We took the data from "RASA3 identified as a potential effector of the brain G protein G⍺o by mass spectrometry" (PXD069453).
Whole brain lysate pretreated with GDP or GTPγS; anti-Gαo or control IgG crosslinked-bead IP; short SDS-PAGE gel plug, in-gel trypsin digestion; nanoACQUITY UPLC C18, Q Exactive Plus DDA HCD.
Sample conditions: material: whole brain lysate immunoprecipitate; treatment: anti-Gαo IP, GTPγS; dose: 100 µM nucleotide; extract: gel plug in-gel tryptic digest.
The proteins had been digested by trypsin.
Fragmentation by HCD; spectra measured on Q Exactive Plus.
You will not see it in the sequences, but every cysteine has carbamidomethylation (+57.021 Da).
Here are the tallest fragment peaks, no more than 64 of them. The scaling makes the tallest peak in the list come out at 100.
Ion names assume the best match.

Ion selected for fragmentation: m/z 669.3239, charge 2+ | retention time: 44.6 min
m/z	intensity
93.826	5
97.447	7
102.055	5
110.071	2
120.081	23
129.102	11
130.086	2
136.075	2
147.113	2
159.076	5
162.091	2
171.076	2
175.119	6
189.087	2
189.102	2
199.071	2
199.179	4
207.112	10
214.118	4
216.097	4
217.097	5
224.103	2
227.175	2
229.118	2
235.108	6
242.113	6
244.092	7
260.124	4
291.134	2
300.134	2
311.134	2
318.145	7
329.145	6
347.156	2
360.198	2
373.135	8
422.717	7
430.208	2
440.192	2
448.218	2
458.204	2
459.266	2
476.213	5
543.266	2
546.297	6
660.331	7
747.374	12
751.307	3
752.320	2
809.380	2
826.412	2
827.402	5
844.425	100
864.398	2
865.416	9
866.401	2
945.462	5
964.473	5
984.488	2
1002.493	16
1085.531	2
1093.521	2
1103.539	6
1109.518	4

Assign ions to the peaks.
imm F = 120.081, int(TG) = 159.076, int(ST-H2O) = 171.076, y1 = 175.119, int(ST) = 189.087, a2 = 207.112, int(VN) = 214.118, b2-H2O = 217.097, b2 = 235.108, int(TGT-H2O) = 242.113, int(TGT) = 260.124, b3-H2O = 318.145, int(STGT) = 347.156, y3 = 360.198, y8++ = 422.717, y4 = 459.266, b5-H2O = 476.213, y11-H2O++ = 543.266, y5 = 546.297, y7 = 747.374, y8-H2O = 826.412, y8-NH3 = 827.402, y8 = 844.425, y9 = 945.462, y10-H2O = 984.488, y10 = 1002.493, y11-H2O = 1085.531, y11 = 1103.539

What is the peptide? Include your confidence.
  FSTGTPSNSVNAR - almost certain

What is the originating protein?
Protein cordon-bleu (Cobl, Q5NBX1), residues 1302 to 1314.

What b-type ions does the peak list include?
b2.